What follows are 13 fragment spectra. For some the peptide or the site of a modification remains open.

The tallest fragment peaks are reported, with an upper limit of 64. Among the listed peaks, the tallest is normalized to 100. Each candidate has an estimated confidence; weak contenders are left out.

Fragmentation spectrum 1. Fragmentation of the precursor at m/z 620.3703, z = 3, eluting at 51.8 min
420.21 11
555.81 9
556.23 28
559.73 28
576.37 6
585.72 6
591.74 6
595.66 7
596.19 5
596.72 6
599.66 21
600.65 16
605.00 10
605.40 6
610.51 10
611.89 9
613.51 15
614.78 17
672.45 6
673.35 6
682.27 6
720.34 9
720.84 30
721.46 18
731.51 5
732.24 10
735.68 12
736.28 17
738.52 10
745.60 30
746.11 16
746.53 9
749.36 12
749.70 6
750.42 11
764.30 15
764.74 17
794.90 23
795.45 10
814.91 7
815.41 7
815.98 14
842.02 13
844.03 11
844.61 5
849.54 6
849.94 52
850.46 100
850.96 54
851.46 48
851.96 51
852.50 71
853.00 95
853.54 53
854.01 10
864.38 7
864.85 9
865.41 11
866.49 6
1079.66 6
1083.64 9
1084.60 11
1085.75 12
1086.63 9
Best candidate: [+304.2071]-DSGNK[+304.2071]PPGLLPR (30%)
Annotation: {"y7": 749.36, "y11++": 720.84, "b1": 420.21, "b5++": 555.81, "b10++": 794.90, "b8-H2O++": 672.45}

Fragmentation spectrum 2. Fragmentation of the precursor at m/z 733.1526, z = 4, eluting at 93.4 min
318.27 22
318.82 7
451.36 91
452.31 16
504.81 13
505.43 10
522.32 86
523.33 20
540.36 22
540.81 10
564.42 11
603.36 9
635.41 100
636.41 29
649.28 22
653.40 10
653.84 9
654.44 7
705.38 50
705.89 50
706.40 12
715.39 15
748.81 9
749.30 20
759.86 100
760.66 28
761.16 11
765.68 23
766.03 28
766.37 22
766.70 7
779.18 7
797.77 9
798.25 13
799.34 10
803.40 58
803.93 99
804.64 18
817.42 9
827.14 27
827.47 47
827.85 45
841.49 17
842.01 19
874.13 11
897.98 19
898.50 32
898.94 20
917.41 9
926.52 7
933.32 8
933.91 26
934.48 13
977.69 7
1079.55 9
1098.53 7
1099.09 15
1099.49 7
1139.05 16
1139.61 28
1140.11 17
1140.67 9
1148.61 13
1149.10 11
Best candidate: [+304.2071]-TTPYQIAC[+57.0215]GISQGLADNTVIAK[+304.2071] (90%)
Modifications: a TMTpro tag on the N-terminus, carbamidomethylation on C8 and a TMTpro tag on K22
Annotation: {"y1": 451.36, "y2": 522.32, "y3": 635.41, "y3++": 318.27, "y10++": 653.40, "y12++": 761.16, "b7": 1079.55, "b10++": 705.38, "b11++": 748.81, "b13++": 841.49, "b14++": 897.98, "b15++": 933.32, "b18++": 1098.53, "b12-H2O++": 803.93, "y1 M+1": 452.31, "y2 M+1": 523.33, "y3 M+1": 636.41}

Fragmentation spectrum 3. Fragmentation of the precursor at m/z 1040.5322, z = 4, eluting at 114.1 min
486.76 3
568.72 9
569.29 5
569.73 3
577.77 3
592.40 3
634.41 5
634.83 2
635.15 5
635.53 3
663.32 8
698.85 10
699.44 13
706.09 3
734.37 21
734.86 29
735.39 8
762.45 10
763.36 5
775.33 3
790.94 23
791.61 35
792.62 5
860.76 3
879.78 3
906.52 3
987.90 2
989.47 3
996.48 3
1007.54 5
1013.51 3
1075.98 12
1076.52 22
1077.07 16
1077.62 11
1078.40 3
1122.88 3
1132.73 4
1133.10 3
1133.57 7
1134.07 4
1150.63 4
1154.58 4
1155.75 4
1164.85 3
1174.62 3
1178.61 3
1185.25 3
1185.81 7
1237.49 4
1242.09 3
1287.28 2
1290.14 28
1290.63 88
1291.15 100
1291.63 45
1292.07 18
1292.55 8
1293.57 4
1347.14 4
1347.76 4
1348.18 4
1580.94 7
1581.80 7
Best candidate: [+304.2071]-GTEAVGSTFLEAIPMSLPPDVEFNRPFLC[+57.0215]ILYDR (90%)
Modifications: a TMTpro tag on the N-terminus and carbamidomethylation on C29
Annotation: {"y17++": 1076.52, "y18++": 1132.73, "y21++": 1290.63, "b3": 592.40, "b4": 663.32, "b5": 762.45, "b7": 906.52, "b8": 1007.54, "b9": 1154.58, "b11++": 698.85, "b13": 1580.94, "b13++": 790.94, "y9-H2O": 1178.61, "b8-H2O": 989.47, "b5 M+1": 763.36, "b13 M+1": 1581.80}

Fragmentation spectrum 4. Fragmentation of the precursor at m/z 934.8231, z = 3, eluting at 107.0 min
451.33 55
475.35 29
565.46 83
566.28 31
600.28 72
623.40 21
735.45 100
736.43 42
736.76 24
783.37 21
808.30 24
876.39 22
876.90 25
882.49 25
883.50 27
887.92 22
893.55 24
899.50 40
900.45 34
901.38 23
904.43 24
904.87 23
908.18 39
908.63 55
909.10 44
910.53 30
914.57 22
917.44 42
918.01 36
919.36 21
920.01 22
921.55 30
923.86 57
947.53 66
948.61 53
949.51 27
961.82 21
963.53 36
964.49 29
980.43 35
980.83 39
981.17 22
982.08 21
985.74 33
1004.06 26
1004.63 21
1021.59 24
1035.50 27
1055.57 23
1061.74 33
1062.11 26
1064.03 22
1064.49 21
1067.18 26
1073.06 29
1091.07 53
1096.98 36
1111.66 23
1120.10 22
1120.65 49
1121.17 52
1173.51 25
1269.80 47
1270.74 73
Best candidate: [+304.2071]-GIGM[+15.9949]GNIGPAGMGMEGIGFGINK[+304.2071] (45%); else [+304.2071]-GIGMGNIGPAGMGM[+15.9949]EGIGFGINK[+304.2071] (25%); else [+304.2071]-GIGMGNIGPAGM[+15.9949]GMEGIGFGINK[+304.2071] (20%)
The doubt is over which residue is modified.
Annotation, assuming the first: {"y1": 451.33, "y2": 565.46, "y4": 735.45, "y5": 882.49, "b2": 475.35, "b7": 963.53, "b11++": 623.40, "b14++": 783.37, "b16++": 876.39, "y6-H2O": 921.55, "y2 M+1": 566.28}

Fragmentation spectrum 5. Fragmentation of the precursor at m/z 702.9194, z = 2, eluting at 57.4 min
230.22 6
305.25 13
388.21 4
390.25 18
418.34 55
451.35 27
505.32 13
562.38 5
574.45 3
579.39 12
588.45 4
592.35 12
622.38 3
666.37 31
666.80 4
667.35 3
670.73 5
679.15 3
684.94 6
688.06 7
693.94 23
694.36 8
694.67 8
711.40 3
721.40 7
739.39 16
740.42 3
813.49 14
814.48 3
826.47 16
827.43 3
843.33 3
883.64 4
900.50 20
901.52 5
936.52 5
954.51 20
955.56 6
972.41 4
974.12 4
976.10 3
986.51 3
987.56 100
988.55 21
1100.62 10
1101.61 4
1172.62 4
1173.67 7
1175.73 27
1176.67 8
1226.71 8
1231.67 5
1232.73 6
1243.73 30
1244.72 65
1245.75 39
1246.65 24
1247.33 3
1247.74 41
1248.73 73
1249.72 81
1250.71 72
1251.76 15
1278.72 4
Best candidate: [+304.2071]-ISGSAFSK[+304.2071] (50%)
Annotation: {"y1": 451.35, "y6": 900.50, "y7": 987.56, "b1": 418.34, "b2": 505.32, "b3": 562.38, "b7": 954.51, "y4-NH3": 739.39, "y5-NH3": 826.47, "b7-H2O": 936.52, "a1": 390.25, "prec-H2O++": 693.94, "y4-NH3 M+1": 740.42, "y5-NH3 M+1": 827.43, "y6 M+1": 901.52, "b7 M+1": 955.56, "y7 M+1": 988.55}

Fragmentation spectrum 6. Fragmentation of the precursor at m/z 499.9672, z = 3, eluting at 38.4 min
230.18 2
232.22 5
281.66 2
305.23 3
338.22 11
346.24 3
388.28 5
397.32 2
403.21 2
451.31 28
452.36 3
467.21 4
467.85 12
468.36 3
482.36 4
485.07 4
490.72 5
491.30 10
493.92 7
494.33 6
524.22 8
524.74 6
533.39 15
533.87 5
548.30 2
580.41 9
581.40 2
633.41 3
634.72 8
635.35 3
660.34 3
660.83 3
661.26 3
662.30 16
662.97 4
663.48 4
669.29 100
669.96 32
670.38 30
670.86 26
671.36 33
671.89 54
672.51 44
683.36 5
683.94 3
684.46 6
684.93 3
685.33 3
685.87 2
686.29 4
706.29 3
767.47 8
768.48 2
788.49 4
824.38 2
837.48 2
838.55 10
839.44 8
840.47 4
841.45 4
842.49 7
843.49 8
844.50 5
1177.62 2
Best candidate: [+304.2071]-QELLMQK[+304.2071] (25%); else [+304.2071]-NELRTEK[+304.2071] (15%)
Another sequence also explains some of the peaks.
Annotation, assuming the first: {"y1": 451.31, "y6++": 533.39, "b3++": 338.22, "b4": 788.49, "y1 M+1": 452.36}

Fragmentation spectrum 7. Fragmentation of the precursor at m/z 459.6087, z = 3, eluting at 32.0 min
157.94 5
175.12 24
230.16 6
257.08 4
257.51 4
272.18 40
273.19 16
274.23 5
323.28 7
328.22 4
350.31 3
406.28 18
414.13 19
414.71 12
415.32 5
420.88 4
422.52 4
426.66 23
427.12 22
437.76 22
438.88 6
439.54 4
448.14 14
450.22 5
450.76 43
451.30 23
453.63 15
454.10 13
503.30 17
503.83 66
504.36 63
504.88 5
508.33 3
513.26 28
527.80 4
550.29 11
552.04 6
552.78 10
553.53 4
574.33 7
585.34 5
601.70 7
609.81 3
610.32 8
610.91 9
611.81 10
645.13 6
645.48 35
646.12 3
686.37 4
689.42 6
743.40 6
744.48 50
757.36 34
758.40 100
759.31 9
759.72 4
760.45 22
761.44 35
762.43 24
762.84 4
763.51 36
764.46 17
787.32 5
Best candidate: no peptide assigned

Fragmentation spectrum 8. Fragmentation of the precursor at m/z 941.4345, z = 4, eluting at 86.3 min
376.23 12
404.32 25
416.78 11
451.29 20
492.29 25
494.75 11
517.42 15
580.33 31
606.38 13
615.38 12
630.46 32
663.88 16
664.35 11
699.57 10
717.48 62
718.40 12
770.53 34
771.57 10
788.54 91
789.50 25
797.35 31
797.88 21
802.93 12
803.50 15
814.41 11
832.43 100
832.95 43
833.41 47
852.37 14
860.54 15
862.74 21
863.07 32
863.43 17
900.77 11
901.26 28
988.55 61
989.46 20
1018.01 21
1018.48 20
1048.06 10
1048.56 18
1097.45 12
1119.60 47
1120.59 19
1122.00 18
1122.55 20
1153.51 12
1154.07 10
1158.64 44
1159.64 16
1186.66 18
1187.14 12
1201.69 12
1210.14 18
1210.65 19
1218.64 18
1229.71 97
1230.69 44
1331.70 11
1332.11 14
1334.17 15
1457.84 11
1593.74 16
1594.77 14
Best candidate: not identified

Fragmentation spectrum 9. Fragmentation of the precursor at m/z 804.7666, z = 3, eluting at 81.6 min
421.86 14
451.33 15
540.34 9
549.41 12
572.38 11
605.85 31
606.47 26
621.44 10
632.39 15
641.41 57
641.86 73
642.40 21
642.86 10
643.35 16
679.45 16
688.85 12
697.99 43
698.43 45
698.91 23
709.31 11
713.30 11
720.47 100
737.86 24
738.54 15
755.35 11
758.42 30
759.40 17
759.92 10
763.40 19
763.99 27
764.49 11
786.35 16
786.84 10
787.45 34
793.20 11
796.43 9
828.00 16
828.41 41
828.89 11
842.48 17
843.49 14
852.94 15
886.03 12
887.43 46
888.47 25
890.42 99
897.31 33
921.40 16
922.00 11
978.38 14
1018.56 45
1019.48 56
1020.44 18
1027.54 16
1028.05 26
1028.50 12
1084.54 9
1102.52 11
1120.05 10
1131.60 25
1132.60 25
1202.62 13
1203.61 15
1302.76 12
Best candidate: no confident match

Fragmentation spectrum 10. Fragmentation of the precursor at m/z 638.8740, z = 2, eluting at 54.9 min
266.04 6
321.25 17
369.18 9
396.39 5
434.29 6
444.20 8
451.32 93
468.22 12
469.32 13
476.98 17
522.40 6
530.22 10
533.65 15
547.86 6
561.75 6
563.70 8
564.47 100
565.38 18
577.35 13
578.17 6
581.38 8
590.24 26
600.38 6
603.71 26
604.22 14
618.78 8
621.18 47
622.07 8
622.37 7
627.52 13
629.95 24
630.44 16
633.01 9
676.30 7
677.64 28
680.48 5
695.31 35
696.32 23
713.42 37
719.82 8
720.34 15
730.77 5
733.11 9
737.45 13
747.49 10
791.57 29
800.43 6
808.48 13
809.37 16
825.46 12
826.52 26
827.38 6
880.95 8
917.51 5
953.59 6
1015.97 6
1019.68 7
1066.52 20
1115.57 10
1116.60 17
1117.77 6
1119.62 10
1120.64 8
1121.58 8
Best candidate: not identified

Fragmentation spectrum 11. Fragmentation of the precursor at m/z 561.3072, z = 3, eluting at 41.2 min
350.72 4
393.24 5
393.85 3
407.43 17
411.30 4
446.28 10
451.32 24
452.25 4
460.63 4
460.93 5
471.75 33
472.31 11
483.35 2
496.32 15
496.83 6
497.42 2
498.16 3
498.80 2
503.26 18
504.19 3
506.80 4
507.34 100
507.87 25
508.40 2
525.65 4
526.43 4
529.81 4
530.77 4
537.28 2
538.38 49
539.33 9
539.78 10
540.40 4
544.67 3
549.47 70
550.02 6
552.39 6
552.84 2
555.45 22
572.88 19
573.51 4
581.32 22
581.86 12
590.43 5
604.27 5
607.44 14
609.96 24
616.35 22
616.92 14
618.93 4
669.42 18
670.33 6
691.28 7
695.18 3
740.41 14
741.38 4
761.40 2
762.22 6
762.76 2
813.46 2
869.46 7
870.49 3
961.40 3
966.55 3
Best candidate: [+304.2071]-HGSNIEAMSK[+304.2071] (75%)
Annotation: {"y1": 451.32, "y2": 538.38, "y3": 669.42, "y4": 740.41, "y5": 869.46, "b5": 813.46, "b5++": 407.43, "b6++": 471.75, "b7++": 507.34, "b8++": 572.88, "b9++": 616.35, "y7-H2O++": 539.78, "b9-H2O++": 607.44, "prec-H2O+++": 555.45, "y1 M+1": 452.25, "y2 M+1": 539.33, "y3 M+1": 670.33, "y4 M+1": 741.38, "y5 M+1": 870.49}

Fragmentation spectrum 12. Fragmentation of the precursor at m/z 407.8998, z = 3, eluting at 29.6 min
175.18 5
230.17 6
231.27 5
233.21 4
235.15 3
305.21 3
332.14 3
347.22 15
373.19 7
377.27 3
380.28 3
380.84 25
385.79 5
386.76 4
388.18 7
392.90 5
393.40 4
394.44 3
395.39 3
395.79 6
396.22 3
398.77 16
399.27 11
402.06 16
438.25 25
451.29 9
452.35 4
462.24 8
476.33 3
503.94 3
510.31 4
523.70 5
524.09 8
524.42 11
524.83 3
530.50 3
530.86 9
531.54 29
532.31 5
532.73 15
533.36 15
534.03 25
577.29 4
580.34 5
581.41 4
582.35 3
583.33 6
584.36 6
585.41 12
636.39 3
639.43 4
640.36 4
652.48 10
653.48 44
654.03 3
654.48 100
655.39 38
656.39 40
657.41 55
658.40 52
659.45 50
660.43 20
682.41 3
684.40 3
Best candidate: [+304.2071]-RALDDTAR (45%)
Annotation: {"y1": 175.18, "y3": 347.22, "y4": 462.24, "y5": 577.29, "b4++": 380.84, "b5++": 438.25, "b7++": 524.42, "prec-H2O+++": 402.06}

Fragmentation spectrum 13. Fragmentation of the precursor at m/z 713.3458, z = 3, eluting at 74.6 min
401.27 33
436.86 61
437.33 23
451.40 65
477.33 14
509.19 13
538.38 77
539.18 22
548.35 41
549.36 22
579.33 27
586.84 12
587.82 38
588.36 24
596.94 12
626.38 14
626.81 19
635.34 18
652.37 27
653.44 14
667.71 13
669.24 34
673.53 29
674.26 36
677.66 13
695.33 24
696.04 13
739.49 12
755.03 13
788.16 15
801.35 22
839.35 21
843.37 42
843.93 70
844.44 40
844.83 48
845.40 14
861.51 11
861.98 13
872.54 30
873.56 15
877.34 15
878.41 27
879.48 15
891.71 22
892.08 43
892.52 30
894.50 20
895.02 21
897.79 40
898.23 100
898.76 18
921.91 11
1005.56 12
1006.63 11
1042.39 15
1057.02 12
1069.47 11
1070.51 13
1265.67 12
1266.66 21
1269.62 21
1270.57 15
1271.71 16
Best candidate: [+304.2071]-WADNFMAEGC[+57.0215]GGSK[+304.2071] (75%)
Annotation: {"y1": 451.40, "y2": 538.38, "y4": 652.37, "y10++": 674.26, "b8": 1269.62, "b8-H2O++": 626.38, "b8++ or y4-NH3": 635.34, "y8 or b6": 1069.47, "y4 M+1": 653.44, "b8 M+1": 1270.57}

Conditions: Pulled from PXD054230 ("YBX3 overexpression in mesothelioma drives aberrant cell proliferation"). The material is from Homo sapiens. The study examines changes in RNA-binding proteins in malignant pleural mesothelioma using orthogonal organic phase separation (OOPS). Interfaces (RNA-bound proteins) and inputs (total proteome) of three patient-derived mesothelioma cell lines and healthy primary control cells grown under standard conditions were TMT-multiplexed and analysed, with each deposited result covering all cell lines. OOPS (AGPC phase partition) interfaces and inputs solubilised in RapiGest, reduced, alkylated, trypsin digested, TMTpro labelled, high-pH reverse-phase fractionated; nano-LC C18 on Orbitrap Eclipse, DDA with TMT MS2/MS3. The protein sample was treated with trypsin for digestion. Tandem mass spectra were obtained by CID. Fragment masses are of low resolution, good to about 0.5 m/z.